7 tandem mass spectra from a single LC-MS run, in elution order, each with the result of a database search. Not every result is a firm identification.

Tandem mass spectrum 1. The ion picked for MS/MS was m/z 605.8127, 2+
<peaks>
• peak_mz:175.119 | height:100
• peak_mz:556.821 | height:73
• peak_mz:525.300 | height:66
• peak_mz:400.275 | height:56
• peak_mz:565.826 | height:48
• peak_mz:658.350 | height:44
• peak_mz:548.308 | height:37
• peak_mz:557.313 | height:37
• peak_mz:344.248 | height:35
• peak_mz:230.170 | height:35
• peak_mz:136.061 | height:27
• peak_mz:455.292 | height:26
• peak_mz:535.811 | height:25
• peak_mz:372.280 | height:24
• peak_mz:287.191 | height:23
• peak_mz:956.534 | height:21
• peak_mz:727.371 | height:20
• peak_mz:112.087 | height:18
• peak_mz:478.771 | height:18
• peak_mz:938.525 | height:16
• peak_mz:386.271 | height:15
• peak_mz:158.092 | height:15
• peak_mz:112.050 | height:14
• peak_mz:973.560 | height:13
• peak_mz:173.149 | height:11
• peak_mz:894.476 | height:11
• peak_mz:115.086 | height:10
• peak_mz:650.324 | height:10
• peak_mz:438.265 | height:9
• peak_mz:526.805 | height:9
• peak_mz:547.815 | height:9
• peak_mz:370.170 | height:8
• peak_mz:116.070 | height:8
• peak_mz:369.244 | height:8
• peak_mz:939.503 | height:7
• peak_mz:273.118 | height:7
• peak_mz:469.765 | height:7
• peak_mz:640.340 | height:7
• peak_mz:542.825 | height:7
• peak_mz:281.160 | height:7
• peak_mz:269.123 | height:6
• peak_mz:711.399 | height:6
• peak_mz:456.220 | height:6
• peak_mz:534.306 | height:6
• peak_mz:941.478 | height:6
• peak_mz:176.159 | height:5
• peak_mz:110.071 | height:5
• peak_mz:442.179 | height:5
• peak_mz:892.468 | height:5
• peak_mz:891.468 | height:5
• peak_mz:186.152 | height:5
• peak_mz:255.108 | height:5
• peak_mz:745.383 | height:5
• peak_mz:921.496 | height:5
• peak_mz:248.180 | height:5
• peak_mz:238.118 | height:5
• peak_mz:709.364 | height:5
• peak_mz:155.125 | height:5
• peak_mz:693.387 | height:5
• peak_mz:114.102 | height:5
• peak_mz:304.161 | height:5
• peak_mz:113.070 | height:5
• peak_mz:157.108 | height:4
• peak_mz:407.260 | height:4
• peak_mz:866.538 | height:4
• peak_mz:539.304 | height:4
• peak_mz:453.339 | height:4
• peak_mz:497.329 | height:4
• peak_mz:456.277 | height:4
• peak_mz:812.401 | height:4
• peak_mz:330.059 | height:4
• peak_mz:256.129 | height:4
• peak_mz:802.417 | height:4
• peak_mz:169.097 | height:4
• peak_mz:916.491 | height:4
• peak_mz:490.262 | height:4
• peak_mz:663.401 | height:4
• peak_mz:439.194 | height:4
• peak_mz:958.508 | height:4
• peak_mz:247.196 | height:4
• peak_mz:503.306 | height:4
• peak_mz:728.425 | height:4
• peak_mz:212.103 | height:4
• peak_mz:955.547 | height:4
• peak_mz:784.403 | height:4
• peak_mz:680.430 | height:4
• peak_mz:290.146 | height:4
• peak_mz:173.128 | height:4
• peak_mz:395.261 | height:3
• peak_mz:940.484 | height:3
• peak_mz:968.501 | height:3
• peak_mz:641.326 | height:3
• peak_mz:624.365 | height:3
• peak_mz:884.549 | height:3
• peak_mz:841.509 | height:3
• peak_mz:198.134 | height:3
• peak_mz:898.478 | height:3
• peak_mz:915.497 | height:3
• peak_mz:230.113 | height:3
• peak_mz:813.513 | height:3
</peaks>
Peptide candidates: {"[TMT6plex]-RS[Phospho]PASIDR": "near certain"}
Residues the ladder does not order: S5-I6
Peak labels:
175.119  y(1)
556.821  prec-H3PO4^2
658.350  y(6)
230.170  whole tag
455.292  b(2)-H3PO4
727.371  y(7)-H3PO4
112.087  R-NH3 immonium
938.525  b(7)-H3PO4
386.271  b(1)
158.092  y(1)-NH3
650.324  b(3)
273.118  y(2)-NH3
469.765  b(7)-H3PO4^2
640.340  y(6)-H2O
238.118  int. PAS-H2O
157.108  y(1)-H2O
256.129  int. PAS
490.262  y(4)
290.146  y(2)
641.326  y(6)-NH3

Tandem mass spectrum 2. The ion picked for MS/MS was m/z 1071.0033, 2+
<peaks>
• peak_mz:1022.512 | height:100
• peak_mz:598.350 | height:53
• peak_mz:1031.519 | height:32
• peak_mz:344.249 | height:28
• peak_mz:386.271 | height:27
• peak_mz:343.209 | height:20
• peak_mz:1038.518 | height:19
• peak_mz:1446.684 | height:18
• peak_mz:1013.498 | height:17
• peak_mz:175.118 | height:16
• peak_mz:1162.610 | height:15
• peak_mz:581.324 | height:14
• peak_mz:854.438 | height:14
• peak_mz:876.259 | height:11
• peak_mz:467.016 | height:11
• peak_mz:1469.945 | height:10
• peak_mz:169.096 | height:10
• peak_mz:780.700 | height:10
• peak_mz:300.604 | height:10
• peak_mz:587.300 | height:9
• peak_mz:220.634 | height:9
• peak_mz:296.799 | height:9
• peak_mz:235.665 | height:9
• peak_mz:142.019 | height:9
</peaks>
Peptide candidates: {"[TMT6plex]-RPDHSGGS[Phospho]PSPPTSEPAR": "likely", "[TMT6plex]-RPDHS[Phospho]GGSPSPPTSEPAR": "long shot", "[TMT6plex]-RPDHSGGSPS[Phospho]PPTSEPAR": "long shot"}
The peaks do not settle the modification site.
Peak labels, assuming the first:
598.350  b(3)
386.271  b(1)
343.209  y(3)
1038.518  y(10)
175.118  y(1)
581.324  b(3)-NH3
854.438  y(8)

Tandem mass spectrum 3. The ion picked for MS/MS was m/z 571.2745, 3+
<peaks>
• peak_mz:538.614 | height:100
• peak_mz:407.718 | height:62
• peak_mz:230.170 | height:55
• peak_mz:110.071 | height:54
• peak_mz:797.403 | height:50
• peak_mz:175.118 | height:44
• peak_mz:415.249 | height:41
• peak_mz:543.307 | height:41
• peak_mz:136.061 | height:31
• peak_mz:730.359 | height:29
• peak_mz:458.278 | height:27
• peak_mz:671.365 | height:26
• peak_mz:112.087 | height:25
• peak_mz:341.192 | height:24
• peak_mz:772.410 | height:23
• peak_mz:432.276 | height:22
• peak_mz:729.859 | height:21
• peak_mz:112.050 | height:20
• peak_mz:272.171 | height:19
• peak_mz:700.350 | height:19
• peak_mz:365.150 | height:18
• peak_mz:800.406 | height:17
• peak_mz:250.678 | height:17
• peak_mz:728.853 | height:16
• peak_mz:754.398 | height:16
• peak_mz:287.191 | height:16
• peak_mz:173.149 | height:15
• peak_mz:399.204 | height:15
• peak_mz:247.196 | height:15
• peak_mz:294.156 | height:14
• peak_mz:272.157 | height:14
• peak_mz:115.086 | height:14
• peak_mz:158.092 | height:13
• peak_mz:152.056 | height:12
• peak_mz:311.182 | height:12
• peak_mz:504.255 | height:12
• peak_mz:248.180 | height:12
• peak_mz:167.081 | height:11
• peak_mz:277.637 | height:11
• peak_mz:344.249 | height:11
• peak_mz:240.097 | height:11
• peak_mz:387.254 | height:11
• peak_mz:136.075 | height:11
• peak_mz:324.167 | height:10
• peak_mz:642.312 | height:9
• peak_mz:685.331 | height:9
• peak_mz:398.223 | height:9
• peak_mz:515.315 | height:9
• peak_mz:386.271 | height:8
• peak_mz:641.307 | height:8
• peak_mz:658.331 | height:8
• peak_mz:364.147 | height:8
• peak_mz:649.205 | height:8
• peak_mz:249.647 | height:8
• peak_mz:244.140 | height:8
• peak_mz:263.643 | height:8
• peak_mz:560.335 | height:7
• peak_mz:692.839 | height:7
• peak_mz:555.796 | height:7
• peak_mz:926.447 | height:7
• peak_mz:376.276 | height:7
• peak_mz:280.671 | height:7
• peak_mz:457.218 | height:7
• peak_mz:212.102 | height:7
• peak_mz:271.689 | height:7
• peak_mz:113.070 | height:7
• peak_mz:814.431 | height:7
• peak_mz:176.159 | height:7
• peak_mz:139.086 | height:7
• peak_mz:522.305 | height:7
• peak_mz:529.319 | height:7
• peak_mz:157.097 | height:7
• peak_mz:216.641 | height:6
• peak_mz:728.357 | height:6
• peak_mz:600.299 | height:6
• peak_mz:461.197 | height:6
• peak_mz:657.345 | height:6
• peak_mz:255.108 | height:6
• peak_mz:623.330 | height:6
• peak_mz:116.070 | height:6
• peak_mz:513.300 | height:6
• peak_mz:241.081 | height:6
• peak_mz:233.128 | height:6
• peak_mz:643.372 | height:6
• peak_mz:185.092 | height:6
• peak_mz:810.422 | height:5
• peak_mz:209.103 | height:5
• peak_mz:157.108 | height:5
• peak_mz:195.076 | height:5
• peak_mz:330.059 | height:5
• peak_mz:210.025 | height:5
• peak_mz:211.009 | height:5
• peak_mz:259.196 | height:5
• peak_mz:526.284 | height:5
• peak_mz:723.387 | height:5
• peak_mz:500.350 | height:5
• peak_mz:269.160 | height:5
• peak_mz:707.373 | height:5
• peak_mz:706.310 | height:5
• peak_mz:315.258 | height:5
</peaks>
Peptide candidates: {"[TMT6plex]-GQQQEPGRYPS[Phospho]R": "near certain"}
Residues the ladder does not order: P6-R8, Y9-S11
Peak labels:
538.614  prec-H3PO4^3
407.718  y(7)-H3PO4^2
230.170  whole tag
175.118  y(1)
415.249  b(2)
543.307  b(3)
671.365  b(4)
112.087  R-NH3 immonium
341.192  y(3)-H3PO4
772.410  a(5)
800.406  b(5)
287.191  b(1)
158.092  y(1)-NH3
311.182  int. PGR
504.255  y(4)-H3PO4
387.254  a(2)
136.075  Y immonium
398.223  b(2)-NH3
515.315  a(3)
244.140  y(2)-H3PO4
555.796  b(8)^2
814.431  y(7)-H3PO4
600.299  y(10)-H3PO4^2
643.372  a(4)
157.108  y(1)-H2O
259.196  a(1)
526.284  b(3)-NH3

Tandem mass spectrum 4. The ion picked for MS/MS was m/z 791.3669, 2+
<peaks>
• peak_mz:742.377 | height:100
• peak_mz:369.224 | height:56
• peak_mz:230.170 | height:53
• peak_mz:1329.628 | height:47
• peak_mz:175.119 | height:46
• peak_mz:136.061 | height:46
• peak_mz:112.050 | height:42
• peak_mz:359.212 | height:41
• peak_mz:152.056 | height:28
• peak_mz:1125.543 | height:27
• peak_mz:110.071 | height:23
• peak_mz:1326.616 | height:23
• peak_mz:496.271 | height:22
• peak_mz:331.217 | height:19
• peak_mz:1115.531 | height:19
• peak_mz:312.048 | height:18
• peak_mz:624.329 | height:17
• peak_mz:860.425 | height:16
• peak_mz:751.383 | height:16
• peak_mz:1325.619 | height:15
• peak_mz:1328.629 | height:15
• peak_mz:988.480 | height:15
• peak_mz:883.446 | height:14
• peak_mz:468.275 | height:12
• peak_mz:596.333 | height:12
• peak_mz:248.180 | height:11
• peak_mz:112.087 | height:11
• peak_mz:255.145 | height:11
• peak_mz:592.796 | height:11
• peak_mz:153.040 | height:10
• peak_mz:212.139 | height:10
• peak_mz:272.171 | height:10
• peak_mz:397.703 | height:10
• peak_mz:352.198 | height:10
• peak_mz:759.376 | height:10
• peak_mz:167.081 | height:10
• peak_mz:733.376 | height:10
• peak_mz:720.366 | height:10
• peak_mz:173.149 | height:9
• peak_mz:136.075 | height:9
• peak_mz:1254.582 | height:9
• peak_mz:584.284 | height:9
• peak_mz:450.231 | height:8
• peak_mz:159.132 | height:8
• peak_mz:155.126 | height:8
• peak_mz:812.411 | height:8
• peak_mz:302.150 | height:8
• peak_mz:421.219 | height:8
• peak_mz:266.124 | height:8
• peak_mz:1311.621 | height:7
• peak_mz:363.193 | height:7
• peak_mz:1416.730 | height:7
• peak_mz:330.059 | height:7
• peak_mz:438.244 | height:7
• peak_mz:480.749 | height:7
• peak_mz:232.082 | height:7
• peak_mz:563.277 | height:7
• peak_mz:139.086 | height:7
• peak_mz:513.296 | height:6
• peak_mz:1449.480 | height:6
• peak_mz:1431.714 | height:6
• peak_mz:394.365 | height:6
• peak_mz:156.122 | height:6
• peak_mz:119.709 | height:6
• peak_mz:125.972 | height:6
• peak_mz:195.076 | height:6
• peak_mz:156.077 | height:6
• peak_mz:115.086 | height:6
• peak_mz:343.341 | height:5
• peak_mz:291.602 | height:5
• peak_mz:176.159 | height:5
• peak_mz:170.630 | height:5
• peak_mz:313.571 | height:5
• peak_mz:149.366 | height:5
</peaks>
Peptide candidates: {"[TMT6plex]-EHQTSAYS[Phospho]PPR": "near certain"}
Residues the ladder does not order: T4-S5, Y7-S8
Peak labels:
742.377  prec-H3PO4^2
369.224  y(3)
230.170  whole tag
175.119  y(1)
359.212  b(1)
1125.543  y(10)-H3PO4
110.071  H immonium
496.271  b(2)
331.217  a(1)
1115.531  b(8)-H3PO4
624.329  b(3)
860.425  y(8)-H3PO4
988.480  y(9)-H3PO4
883.446  b(6)
468.275  a(2)
596.333  a(3)
112.087  R-NH3 immonium
255.145  y(2)-NH3
272.171  y(2)
397.703  b(5)-H2O^2
352.198  y(3)-NH3
759.376  y(7)-H3PO4
136.075  Y immonium
812.411  b(5)
266.124  int. HQ
438.244  y(4)-H3PO4
563.277  y(10)-H3PO4^2

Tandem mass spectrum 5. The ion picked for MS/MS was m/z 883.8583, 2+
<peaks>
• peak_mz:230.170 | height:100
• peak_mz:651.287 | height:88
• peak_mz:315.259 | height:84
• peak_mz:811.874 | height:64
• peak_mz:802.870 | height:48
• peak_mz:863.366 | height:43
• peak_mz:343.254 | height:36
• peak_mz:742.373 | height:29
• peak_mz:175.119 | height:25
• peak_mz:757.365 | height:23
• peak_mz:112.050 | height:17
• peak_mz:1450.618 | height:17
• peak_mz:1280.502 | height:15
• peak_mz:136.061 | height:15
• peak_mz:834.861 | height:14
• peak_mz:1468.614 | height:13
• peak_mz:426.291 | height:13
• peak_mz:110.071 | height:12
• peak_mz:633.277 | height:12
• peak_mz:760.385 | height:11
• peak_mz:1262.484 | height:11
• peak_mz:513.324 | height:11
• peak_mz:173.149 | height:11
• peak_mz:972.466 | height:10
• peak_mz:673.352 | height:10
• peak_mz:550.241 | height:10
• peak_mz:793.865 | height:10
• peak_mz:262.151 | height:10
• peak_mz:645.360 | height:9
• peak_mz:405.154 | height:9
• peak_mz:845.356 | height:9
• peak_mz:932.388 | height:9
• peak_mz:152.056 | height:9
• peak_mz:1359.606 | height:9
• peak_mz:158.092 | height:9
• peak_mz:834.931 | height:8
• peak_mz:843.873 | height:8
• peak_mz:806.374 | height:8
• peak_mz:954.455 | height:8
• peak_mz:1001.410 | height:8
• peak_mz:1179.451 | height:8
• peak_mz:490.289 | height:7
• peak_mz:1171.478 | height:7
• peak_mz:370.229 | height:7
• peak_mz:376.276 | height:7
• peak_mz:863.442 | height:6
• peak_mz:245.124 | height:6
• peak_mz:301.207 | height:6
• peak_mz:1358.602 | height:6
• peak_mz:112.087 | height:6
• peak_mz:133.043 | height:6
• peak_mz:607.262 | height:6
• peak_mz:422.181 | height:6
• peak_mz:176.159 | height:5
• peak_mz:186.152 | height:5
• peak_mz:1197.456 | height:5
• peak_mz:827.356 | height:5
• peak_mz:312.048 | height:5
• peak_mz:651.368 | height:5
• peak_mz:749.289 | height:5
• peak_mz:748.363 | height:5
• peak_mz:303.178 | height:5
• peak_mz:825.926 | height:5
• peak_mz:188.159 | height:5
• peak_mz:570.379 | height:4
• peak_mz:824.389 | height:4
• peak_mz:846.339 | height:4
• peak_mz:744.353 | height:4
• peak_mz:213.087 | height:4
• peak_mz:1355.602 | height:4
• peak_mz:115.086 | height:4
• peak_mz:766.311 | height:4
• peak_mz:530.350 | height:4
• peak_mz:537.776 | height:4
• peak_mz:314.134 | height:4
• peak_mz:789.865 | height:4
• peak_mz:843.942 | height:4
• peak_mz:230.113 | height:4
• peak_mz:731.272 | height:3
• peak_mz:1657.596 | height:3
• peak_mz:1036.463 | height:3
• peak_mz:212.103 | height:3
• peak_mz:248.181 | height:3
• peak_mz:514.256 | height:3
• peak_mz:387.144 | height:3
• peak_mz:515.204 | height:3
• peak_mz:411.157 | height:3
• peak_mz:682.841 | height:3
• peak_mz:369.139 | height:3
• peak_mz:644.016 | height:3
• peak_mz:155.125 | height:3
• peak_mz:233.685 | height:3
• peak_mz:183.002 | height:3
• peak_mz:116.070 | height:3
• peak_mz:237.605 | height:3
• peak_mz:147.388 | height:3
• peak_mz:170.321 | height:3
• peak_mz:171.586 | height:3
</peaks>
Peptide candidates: {"[TMT6plex]-IM[Oxidation]SC[Carbamidomethyl]S[Phospho]PDTQC[Carbamidomethyl]SR": "very likely"}
Residues the ladder does not order: S3-S5
Peak labels:
230.170  whole tag
651.287  y(5)
315.259  a(1)
863.366  y(7)
343.254  b(1)
175.119  y(1)
426.291  b(2)-CH4SO
633.277  y(5)-H2O
513.324  b(3)-CH4SO
673.352  b(4)-CH4SO
550.241  y(4)
262.151  y(2)
405.154  y(3)-NH3
845.356  y(7)-H2O
932.388  y(8)-H3PO4
158.092  y(1)-NH3
806.374  b(5)-H3PO4
1001.410  b(6)
1179.451  y(10)-H3PO4
490.289  b(2)
245.124  y(2)-NH3
112.087  R-NH3 immonium
133.043  C(cam) immonium
422.181  y(3)
749.289  y(6)-NH3
846.339  y(7)-NH3
766.311  y(6)
314.134  int. PDT

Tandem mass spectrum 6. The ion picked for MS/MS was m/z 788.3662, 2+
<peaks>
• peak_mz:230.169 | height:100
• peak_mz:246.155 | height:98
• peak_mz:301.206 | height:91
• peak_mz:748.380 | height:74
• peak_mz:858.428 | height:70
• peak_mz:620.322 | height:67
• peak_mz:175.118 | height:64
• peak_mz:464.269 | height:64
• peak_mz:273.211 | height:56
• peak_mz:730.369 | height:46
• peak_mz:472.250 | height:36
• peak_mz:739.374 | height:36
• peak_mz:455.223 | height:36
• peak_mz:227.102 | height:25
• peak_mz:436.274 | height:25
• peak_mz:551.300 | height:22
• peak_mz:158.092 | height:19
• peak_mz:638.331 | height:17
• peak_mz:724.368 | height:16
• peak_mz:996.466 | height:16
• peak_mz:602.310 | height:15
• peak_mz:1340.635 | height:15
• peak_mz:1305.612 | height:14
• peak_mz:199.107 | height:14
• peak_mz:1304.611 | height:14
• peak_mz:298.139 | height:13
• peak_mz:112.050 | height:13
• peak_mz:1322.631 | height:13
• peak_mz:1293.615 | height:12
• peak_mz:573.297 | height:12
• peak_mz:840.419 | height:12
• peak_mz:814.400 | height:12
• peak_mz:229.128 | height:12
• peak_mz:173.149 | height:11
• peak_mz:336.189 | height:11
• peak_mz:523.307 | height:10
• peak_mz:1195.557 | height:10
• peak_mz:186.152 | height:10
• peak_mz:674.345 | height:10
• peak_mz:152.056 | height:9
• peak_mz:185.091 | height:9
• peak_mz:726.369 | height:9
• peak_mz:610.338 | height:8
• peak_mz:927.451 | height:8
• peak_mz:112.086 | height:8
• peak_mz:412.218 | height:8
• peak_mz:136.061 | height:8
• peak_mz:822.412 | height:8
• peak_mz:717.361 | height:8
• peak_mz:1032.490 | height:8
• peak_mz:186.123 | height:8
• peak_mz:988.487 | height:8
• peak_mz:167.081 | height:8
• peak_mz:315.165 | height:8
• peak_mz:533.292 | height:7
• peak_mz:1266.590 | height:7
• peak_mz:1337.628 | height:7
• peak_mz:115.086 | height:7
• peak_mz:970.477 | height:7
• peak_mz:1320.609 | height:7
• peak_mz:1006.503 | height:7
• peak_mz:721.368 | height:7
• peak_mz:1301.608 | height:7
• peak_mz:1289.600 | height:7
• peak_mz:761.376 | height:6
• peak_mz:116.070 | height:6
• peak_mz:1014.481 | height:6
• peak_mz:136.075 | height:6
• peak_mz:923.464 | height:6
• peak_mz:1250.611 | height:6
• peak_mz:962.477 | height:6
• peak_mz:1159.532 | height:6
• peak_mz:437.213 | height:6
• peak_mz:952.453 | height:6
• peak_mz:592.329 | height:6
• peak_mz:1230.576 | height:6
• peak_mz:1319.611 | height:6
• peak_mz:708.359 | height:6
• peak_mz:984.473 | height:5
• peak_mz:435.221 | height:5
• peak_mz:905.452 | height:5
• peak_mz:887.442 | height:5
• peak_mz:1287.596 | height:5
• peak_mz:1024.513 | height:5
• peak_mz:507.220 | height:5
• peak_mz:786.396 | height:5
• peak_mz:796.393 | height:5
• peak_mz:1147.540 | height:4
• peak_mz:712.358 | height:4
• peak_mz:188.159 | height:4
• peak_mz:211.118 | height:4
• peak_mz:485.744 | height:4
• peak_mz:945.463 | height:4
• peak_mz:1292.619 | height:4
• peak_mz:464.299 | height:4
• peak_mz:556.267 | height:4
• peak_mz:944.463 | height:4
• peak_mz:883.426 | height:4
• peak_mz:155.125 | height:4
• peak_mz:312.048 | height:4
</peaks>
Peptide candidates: {"[TMT6plex]-AYSS[Phospho]PSTTPEAR": "very likely"}
Residues the ladder does not order: P9-E10
Peak labels:
230.169  whole tag
246.155  y(2)
301.206  b(1)
858.428  y(8)
620.322  b(4)-H3PO4
175.118  y(1)
464.269  b(2)
273.211  a(1)
472.250  y(4)
739.374  prec-H3PO4^2
455.223  y(4)-NH3
227.102  int. PE
436.274  a(2)
551.300  b(3)
158.092  y(1)-NH3
199.107  int. TP
298.139  int. PEA
573.297  y(5)
840.419  y(8)-H2O
229.128  y(2)-NH3
523.307  a(3)
674.345  y(6)
185.091  int. PS
927.451  y(9)-H3PO4
112.086  R-NH3 immonium
167.081  int. PS-H2O
533.292  b(3)-H2O
1006.503  b(8)-H3PO4
761.376  y(7)
1014.481  y(10)-H3PO4
136.075  Y immonium
905.452  b(7)-H3PO4
556.267  y(5)-NH3

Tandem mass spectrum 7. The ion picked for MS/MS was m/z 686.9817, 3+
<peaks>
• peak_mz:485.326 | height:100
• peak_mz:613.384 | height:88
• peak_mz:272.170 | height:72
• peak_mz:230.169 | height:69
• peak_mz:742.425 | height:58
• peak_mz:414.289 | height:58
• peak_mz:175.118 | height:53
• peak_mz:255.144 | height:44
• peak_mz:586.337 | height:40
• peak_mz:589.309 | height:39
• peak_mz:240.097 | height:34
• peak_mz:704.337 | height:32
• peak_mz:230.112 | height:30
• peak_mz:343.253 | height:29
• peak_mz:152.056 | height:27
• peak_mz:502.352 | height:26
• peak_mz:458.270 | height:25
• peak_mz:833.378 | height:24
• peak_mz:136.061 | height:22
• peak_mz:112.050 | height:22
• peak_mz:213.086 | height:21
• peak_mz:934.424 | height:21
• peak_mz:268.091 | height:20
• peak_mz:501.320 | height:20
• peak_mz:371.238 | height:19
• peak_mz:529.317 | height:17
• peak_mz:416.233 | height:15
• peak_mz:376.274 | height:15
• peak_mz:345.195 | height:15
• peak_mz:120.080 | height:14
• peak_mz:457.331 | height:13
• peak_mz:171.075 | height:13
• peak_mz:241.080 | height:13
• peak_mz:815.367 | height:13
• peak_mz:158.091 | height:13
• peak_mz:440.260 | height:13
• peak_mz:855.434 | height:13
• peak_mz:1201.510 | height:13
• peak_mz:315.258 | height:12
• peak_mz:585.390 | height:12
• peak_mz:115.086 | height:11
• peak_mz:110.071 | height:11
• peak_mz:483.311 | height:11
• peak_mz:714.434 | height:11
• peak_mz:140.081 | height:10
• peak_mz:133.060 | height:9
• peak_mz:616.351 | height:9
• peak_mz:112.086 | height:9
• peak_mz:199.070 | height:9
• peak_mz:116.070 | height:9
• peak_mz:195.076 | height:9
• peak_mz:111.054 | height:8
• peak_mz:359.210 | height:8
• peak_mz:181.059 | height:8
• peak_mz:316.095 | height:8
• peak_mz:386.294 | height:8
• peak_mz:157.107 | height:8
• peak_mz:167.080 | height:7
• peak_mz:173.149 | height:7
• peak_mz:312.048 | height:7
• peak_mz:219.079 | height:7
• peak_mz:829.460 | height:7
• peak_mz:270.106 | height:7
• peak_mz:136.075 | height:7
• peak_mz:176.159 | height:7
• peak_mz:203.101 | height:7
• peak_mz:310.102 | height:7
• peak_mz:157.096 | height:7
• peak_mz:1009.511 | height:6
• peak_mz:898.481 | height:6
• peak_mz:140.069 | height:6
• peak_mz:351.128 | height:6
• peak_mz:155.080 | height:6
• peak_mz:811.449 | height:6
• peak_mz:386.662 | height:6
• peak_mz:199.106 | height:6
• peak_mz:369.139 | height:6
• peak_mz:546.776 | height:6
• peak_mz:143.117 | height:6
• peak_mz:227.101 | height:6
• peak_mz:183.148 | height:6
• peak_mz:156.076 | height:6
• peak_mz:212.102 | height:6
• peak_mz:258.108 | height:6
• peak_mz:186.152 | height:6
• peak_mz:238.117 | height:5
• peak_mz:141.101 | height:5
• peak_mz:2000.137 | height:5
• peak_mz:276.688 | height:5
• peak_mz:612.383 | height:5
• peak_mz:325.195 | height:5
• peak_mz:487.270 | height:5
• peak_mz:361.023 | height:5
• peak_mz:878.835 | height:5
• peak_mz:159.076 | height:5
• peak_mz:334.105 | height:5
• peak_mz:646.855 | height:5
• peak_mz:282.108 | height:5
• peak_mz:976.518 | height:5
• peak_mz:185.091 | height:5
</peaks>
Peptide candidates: {"[TMT6plex]-LAAQESS[Phospho]ETEDMSVPR": "very likely", "[TMT6plex]-LAAQES[Phospho]SETEDMSVPR": "long shot"}
The peaks do not settle the modification site.
Residues the ladder does not order: S7-E8
Peak labels, assuming the first:
485.326  b(3)
613.384  b(4)
272.170  y(2)
230.169  whole tag
742.425  b(5)
414.289  b(2)
175.118  y(1)
255.144  y(2)-NH3
589.309  y(5)
240.097  int. QE-H2O
704.337  y(6)
230.112  int. QE-CO
343.253  b(1)
458.270  y(4)
833.378  y(7)
934.424  y(8)
371.238  y(3)
457.331  a(3)
815.367  y(7)-H2O
158.091  y(1)-NH3
440.260  y(4)-H2O
315.258  a(1)
585.390  a(4)
714.434  a(5)
112.086  R-NH3 immonium
316.095  int. DMS-H2O
386.294  a(2)
157.107  y(1)-H2O
219.079  int. MS
829.460  b(6)
898.481  b(7)-H3PO4
811.449  b(6)-H2O
258.108  int. QE
334.105  int. DMS

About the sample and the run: Species of origin: Homo sapiens. The peptides come from proteins digested with trypsin. The mass spectrometer was Q Exactive.